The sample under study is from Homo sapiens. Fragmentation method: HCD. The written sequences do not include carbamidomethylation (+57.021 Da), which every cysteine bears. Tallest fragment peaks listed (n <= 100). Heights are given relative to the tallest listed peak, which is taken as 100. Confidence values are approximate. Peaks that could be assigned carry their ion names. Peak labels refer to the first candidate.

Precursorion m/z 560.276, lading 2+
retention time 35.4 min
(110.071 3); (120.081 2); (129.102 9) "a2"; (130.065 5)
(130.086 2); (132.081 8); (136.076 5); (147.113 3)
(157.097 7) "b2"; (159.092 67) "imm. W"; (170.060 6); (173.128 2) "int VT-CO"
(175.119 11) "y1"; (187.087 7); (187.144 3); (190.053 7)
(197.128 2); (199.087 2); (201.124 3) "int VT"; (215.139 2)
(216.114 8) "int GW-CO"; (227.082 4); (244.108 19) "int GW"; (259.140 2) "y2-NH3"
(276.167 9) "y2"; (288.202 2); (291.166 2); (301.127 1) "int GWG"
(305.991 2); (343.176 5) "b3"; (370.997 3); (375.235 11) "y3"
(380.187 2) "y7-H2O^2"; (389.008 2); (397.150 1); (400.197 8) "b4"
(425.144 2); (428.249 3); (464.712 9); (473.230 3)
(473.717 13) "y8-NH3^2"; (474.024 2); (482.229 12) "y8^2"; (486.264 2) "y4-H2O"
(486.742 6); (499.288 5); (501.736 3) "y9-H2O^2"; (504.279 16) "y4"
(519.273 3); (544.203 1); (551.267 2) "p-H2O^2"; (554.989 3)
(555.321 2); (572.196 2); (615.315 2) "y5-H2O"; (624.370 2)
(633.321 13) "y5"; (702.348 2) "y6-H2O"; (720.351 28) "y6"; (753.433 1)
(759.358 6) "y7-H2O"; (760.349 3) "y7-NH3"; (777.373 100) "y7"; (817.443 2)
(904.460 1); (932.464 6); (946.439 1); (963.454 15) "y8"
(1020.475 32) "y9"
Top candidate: VGWGSEEVTR
Probability correct: 0.99
PTMs: none; Elemental formula: C48H74N14O17; Calculated monoisotopic mass: 1118.5356 Da; Intensity explained: 77%; Source protein: Rho GTPase-activating protein 22 (ARHGAP22, Q7Z5H3); Position in protein: 368-377; Species: Homo sapiens; Observed mass: 1118.537 Da; Residues whose order the peaks leave open: none